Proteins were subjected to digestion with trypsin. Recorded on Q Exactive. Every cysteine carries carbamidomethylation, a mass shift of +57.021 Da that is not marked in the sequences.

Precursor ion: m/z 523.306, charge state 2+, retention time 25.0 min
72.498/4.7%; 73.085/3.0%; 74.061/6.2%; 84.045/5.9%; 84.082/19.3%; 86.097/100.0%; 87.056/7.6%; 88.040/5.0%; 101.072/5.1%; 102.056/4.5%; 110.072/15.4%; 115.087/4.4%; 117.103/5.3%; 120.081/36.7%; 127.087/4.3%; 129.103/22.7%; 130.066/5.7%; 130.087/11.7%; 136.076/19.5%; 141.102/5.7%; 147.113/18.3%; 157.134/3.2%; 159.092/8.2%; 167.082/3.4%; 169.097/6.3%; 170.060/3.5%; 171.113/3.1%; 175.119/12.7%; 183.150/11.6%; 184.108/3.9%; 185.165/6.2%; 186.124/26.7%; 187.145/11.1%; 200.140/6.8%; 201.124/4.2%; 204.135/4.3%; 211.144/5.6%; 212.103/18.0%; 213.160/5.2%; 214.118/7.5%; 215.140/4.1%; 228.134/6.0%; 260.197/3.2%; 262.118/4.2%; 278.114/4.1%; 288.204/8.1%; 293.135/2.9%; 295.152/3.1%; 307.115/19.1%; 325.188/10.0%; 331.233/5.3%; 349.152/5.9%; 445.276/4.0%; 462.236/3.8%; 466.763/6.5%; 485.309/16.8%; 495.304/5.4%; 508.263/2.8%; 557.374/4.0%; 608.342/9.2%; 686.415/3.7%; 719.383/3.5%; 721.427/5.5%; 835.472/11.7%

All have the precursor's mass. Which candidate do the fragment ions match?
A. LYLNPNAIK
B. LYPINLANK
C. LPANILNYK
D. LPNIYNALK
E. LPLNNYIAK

D; LPNIYNALK.

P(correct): 99%
Assignments: 84.082 is immonium K-NH3 | 86.097 is immonium L/I | 87.056 is immonium N | 129.103 is y1-H2O+ | 130.087 is y1-NH3+ | 136.076 is immonium Y | 147.113 is y1+ | 183.150 is a2+ | 211.144 is b2+ | 260.197 is y2+ | 325.188 is b3+ | 331.233 is y3+ | 349.152 is int(YNA) | 445.276 is y4+ | 462.236 is int(IYNA) | 466.763 is y8++ | 608.342 is y5+ | 721.427 is y6+ | 835.472 is y7+